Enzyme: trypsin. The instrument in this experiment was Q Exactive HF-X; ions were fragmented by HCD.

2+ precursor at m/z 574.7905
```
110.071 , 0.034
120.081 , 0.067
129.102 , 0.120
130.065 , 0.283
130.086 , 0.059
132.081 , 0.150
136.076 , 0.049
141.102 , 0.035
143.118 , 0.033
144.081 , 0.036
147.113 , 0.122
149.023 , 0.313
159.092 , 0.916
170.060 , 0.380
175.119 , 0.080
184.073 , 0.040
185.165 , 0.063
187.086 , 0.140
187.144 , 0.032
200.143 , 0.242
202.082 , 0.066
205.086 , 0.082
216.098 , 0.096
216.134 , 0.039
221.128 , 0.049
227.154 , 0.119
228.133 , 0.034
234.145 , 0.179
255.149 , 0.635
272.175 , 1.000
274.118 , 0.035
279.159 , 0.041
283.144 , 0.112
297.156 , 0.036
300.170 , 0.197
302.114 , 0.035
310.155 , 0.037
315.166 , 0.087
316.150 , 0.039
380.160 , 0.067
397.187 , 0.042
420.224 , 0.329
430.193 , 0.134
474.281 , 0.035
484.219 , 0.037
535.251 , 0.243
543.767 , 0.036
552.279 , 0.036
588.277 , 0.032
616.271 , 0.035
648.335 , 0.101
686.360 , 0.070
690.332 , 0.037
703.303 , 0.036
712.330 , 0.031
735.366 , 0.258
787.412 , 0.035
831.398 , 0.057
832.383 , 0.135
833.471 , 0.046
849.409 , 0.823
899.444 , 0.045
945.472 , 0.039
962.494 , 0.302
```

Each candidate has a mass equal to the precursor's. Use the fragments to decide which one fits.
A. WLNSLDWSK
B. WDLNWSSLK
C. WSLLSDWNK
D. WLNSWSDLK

Option: A; peptide: WLNSLDWSK. b and y ions matched: 9 for A, 3 for B, 3 for C and 6 for D.

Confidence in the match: 99%
Assigned peaks: {"y1-H2O": 129.102, "y1-NH3": 130.086, "y1": 147.113, "Imm-W": 159.092, "int(NS-H2O)": 184.073, "int(NS)": 202.082, "y2-H2O": 216.134, "int(LN)": 228.133, "y2": 234.145, "a2": 272.175, "int(WS)": 274.118, "int(LNS-H2O)": 297.156, "b2": 300.170, "int(DW)": 302.114, "int(LNS)": 315.166, "int(SLD)": 316.150, "b3-NH3": 397.187, "y3": 420.224, "int(NSLD)": 430.193, "b4-NH3": 484.219, "y4": 535.251, "y5": 648.335, "b6-NH3": 712.330, "y6": 735.366, "y7-H2O": 831.398, "y7-NH3": 832.383, "y7": 849.409, "y8-NH3": 945.472, "y8": 962.494}